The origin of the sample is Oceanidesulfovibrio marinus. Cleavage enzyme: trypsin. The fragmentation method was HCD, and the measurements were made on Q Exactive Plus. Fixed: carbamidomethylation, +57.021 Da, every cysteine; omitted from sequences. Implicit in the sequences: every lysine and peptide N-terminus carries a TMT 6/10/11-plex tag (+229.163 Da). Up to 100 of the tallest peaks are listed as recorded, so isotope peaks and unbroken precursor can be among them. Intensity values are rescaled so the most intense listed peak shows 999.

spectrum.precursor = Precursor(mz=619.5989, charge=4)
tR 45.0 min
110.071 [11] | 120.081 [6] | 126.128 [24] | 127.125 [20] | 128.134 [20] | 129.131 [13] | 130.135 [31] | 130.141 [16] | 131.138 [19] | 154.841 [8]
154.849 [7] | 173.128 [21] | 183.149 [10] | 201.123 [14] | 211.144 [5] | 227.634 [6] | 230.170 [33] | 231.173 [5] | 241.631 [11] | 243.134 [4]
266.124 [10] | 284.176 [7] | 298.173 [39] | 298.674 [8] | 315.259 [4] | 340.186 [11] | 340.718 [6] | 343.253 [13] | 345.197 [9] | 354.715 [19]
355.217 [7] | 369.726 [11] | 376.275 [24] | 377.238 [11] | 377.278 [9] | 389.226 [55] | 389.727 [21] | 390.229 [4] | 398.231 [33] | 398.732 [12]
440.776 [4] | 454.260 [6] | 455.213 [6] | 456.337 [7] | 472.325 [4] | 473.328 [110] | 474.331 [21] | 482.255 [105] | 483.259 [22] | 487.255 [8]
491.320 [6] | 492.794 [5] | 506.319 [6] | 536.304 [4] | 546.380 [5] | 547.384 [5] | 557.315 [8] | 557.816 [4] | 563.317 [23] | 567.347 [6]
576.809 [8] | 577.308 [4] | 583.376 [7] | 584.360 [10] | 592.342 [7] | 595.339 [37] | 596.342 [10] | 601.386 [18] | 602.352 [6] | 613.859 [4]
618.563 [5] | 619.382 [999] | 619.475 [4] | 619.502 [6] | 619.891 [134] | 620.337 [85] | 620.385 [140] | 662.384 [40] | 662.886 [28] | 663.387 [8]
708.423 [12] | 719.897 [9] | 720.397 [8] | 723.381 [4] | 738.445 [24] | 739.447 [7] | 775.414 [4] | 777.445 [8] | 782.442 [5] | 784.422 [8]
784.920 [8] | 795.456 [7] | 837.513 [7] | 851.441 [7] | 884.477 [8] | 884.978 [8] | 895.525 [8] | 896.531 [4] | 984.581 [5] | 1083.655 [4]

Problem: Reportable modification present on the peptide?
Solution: Nope.

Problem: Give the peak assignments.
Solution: y1 at 376.275; y2 at 473.328; y3 at 601.386; y4 at 738.445; y4 2+ at 369.726; y5 at 837.513; y6 at 984.581; y6 2+ at 492.794; y7 2+ at 557.315; y8 2+ at 613.859; y9 2+ at 662.384; y10 2+ at 719.897; y11 2+ at 784.422; y13 2+ at 884.477; b1 at 345.197; b2 at 482.255; b2 2+ at 241.631; b3 at 595.339; b3 2+ at 298.173; b4 at 708.423; b4 2+ at 354.715; b5 at 795.456; b5 2+ at 398.231; b8 2+ at 576.809; y3-H2O at 583.376; y3-NH3 at 584.360; y11-H2O 2+ at 775.414; b5-H2O at 777.445; b5-H2O 2+ at 389.226; a2 at 454.260; a3 at 567.347; internal LS-CO at 173.128; internal PI-CO at 183.149; internal LS at 201.123; internal PI at 211.144; internal IE at 243.134; internal HQ at 266.124; internal PIE at 340.186; internal IEDP at 455.213; internal PIEF at 487.255; internal PIEFVH at 723.381; immonium H at 110.071; immonium F at 120.081; cleaved tag at 230.170; reporter ion at 126.128; reporter ion at 127.125; reporter ion at 128.134; reporter ion at 129.131; reporter ion at 130.135; reporter ion at 130.141; reporter ion at 131.138; cleaved tag isotope at 231.173; b3 2+ isotope at 298.674; b4 2+ isotope at 355.217; y1 isotope at 377.278; b5-H2O 2+ isotope at 389.727; b5-H2O 2+ 2nd isotope at 390.229; b5 2+ isotope at 398.732; y2 isotope at 474.331; b2 isotope at 483.259; y7 2+ isotope at 557.816; b8 2+ isotope at 577.308; b3 isotope at 596.342; y9 2+ isotope at 662.886; y9 2+ 2nd isotope at 663.387; y10 2+ isotope at 720.397; y4 isotope at 739.447; y11 2+ isotope at 784.920; y13 2+ isotope at 884.978

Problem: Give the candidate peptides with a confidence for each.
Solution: DHILSIEDPIEFVHQPK 99%

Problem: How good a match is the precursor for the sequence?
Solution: The error is +3.6 ppm, given a calculated m/z of 619.5967.

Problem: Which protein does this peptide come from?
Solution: Type IV pili twitching motility protein PilT (DQK91_14975, A0A6P1ZDP4), residues 154 to 170.

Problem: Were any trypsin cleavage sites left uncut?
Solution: Missed cleavages: none.